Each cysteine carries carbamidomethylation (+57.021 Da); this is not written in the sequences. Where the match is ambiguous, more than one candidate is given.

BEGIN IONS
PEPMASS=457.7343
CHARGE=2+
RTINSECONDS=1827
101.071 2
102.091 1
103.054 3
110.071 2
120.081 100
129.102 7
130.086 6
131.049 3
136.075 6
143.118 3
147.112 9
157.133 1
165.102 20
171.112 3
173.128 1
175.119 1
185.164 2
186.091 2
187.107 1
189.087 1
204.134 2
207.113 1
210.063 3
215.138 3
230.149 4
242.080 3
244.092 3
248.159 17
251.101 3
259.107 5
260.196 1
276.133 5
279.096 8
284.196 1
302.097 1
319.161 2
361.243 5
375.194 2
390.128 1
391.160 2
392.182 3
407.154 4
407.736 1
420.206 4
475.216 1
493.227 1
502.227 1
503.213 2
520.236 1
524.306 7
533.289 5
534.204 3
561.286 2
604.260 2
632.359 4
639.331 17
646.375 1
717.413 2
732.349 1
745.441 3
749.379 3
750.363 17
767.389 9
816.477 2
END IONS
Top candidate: FQDYLTK - 0.99
Mods: none
Molecular formula: C43H63N9O13
Calculated mass: 913.4545 Da
Explained intensity: 72%
Bonds covered: 6 of 6
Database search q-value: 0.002
From protein: Nascent polypeptide-associated complex subunit alpha, muscle-specific form-like isoform X1 (LOC116289450, A0A6P8H9N4)
Protein positions: 572-578
Peptide ends: one end was not made by the enzyme
Fragment annotation:
- 101.071: Q immonium
- 120.081: F immonium
- 129.102: y1-H2O
- 130.086: y1-NH3
- 136.075: Y immonium
- 147.112: y1
- 215.138: int. LT
- 230.149: y2-H2O
- 244.092: int. QD
- 248.159: y2
- 251.101: int. DY-CO
- 259.107: b2-NH3
- 276.133: b2
- 279.096: int. DY
- 361.243: y3
- 375.194: y6-H2O++
- 391.160: b3
- 392.182: int. DYL
- 407.154: int. QDY
- 493.227: int. DYLT
- 520.236: int. QDYL
- 524.306: y4
- 639.331: y5
- 749.379: y6-H2O
- 750.363: y6-NH3
- 767.389: y6

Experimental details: The sample was prepared from Actinia fragacea. Conditions of this sample: extract: SDT buffer protein extract, trypsin digest. Peptides were produced with trypsin as the protease. Fragmentation by HCD; spectra measured on Q Exactive HF.